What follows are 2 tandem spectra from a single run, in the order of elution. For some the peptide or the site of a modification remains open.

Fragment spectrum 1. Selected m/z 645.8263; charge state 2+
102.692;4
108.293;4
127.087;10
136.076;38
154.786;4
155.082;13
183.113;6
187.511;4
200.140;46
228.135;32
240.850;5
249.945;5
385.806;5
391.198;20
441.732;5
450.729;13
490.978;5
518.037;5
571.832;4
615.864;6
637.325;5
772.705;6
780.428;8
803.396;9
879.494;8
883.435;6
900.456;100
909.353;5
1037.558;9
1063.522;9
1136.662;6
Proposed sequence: NLYPSSSPYTR(+6), 0.65; or none of these, 0.35
Precursor neutral mass: 1289.638 Da
Assignments:
Y immonium 136.076
a2 200.140
b2 228.135
b3 391.198
y8-H2O 2+ 441.732
y8 2+ 450.729
y7 803.396
y8-NH3 883.435
y8 900.456
y9 1063.522

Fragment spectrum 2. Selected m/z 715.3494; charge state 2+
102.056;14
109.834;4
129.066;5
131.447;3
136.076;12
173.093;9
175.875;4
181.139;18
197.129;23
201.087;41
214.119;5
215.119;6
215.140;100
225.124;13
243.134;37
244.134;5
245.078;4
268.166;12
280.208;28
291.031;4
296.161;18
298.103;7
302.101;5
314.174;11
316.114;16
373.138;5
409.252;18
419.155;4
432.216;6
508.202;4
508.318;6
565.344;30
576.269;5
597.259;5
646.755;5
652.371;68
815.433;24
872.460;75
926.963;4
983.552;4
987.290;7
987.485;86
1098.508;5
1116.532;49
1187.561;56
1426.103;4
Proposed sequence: ELAEDGYSGVEVR(+6), 0.99
Mods: a heavy SILAC label on R13 | Backbone bonds with an ion: 11 of 12 | From protein: Small ribosomal subunit protein uS3 (RPS3, P23396) | Protein positions: 28-40 | Precursor neutral mass: 1428.684 Da
Assignments:
a1 102.056
Y immonium 136.076
int AE-CO 173.093
y1 181.139
int AE 201.087
a2 215.140
b2-H2O 225.124
b2 243.134
int ED 245.078
y2 280.208
b3-H2O 296.161
int AED-H2O 298.103
int EDG 302.101
b3 314.174
int AED 316.114
int AEDG 373.138
y3 409.252
y4 508.318
y5 565.344
b6-H2O 597.259
y6 652.371
y7 815.433
y8 872.460
y9 987.485
y10-H2O 1098.508
y10 1116.532
y11 1187.561

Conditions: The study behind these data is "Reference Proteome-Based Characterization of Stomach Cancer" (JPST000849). Derived from Homo sapiens. Sample conditions: strain: MKN-74; material: cells; health: stomach cancer; fraction: fraction 7. Proteins were proteolysed with trypsin. Mass spectrometer: Q Exactive. Fragmentation method: HCD.